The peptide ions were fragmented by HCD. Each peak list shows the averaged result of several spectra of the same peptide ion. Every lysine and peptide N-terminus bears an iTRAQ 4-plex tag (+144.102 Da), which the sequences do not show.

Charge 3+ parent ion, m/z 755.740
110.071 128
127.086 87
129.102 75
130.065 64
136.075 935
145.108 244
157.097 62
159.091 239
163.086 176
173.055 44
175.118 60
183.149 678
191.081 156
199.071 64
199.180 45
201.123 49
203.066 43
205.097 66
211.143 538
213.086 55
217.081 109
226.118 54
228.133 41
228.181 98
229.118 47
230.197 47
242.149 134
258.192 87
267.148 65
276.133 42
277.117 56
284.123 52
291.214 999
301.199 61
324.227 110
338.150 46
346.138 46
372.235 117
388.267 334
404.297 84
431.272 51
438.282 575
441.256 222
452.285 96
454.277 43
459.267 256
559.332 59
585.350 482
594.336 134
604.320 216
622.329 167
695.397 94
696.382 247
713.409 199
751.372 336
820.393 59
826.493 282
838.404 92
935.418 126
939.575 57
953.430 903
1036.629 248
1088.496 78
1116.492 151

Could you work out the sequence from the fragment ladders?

From precursor m/z 755.740 and charge 3+, the neutral mass comes to 2264.198 Da.

Starting from water plus a proton (19.018), the y series reads from the C-terminus:
y1 291.214: +272.196 = K(+144.10)
y2 438.282: +147.068 = F
y3 585.350: +147.068 = F
y4 713.409: +128.059 = Q
y5 826.493: +113.084 = L/I
y6 939.575: +113.082 = L/I
y7 1036.629: +97.054 = P
From the last y ion to the whole peptide (MH+): 1228.58 = a gap that this step does not resolve

b series, read from the N-terminus, starting from a proton (1.007):
b1 258.192: +257.185 = L/I with the terminal +144.10
b2 372.235: +114.043 = N
b3 459.267: +87.032 = S
b4 622.329: +163.062 = Y
b5 751.372: +129.043 = E
b6 838.404: +87.032 = S
b7 953.430: +115.026 = D
b8 1116.492: +163.062 = Y

The complement of y 1036.629 lies 113.09 from b 1116.492: L/I

The matched peptide reads LNSYESDYIPIIQFFK and has a calculated mass of 2264.197 Da. These steps cannot tell L from I.

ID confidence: 99%
Ions assigned:
136.075: imm. Y
145.108: cleaved tag
183.149: int. IP-CO
199.071: int. ES-H2O
203.066: int. SD
211.143: int. IP
217.081: int. ES
230.197: a1+
242.149: int. IQ
258.192: b1+
276.133: int. QF
291.214: y1+
324.227: int. IPI
372.235: b2+
431.272: a3+
438.282: y2+
441.256: b3-H2O+
452.285: int. PIIQ
459.267: b3+
585.350: y3+
594.336: a4+
604.320: b4-H2O+
622.329: b4+
695.397: y4-H2O+
696.382: y4-NH3+
713.409: y4+
751.372: b5+
820.393: b6-H2O+
826.493: y5+
838.404: b6+
935.418: b7-H2O+
939.575: y6+
953.430: b7+
1036.629: y7+
1088.496: a8+
1116.492: b8+